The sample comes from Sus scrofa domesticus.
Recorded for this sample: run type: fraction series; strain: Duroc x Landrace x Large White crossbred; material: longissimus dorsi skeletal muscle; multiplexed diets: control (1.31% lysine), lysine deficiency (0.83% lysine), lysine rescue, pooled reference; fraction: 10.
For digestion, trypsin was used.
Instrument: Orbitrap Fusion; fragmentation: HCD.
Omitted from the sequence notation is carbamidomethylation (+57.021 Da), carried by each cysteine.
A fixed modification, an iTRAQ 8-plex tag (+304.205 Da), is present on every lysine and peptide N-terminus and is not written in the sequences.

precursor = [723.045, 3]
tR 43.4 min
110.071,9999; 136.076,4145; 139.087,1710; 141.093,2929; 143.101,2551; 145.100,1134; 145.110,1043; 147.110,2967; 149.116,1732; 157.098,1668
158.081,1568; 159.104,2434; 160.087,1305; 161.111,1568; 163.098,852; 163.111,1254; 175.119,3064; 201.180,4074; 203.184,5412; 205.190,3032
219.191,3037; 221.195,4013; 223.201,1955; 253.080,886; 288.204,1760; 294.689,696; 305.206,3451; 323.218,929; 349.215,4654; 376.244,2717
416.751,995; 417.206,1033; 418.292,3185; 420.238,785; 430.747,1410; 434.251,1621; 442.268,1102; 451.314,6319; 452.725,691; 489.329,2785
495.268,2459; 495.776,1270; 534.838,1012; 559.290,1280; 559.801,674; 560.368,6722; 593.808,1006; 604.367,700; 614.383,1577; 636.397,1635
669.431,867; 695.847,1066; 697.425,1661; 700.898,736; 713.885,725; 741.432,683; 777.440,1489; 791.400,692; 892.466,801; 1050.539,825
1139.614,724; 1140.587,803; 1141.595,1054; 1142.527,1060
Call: AIAHYEQSADYYK (prob. 0.99)
PTMs: only the fixed ones | Molecular formula: C85[13C]14H147N23[15N]2O29 | Theoretical neutral mass: 2166.1207 Da | Backbone bonds with an ion: 11 of 12 | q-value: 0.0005 | Order not fixed by the main ion series: S8-A9
Identified fragments:
110.071	H immonium
136.076	Y immonium
349.215	b4++
376.244	b1+
430.747	b5++
451.314	y1+
489.329	b2+
495.268	b6++
559.290	b7++
560.368	b3+
593.808	b8-H2O++
614.383	y2+
669.431	a4+
695.847	b10++
697.425	b4+
777.440	y3+
892.466	y4+
1050.539	y6+